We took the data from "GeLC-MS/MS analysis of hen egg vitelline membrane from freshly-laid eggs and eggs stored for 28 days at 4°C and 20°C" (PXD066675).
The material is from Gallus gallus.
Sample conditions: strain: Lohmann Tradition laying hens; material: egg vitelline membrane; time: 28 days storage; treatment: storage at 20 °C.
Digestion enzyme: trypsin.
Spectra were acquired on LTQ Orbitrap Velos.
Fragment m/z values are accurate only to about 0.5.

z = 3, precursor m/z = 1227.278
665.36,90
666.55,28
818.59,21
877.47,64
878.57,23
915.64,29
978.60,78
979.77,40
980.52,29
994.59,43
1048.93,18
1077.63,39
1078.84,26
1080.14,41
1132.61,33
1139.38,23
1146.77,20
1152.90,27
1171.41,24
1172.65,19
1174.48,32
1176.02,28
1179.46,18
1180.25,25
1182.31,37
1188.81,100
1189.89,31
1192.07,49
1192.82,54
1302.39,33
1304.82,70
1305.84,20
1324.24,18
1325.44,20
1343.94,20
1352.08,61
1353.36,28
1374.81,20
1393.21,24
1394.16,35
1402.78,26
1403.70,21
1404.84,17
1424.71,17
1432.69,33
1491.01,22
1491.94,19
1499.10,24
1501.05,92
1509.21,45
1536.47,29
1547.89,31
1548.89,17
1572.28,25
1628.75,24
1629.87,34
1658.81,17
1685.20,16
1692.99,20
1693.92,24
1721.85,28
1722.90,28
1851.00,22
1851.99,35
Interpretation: HSSLNAAHNTVTFAAGLHEC(pam)GSVVQVTPDTLIYR (strong)
Elemental formula: C160H251N47O51S
Theoretical neutral mass: 3678.8213 Da
From protein: Zona pellucida sperm-binding protein 3 (ZP3, P79762)
Residues: 92-125
Taxon: Gallus gallus
Stretches of unproven order: H1-S2, N5-N9, T12-L17, V24-Q25, P28-D29, T30-R34
What each peak is:
1188.81  b23 2+
665.36  y5
978.60  y8
1304.82  y11
877.47  y7
1352.08  b26 2+
994.59  y17 2+
979.77  y8 isotope
1077.63  y9
1302.39  b25 2+
1132.61  b11
1547.89  y14
915.64  b18 2+
1721.85  y15
1722.90  y15 isotope
666.55  y5 isotope
1152.90  y32 3+
1693.92  b17 isotope
1393.21  b27-H2O 2+
1628.75  y30 2+
1139.38  b22 2+
878.57  y7 isotope
1851.00  y16
1491.01  y13
1305.84  y11 isotope
1692.99  b17
1374.81  y25 2+
1491.94  y13 isotope
1324.24  y24 2+
1548.89  y14 isotope
1685.20  y31 2+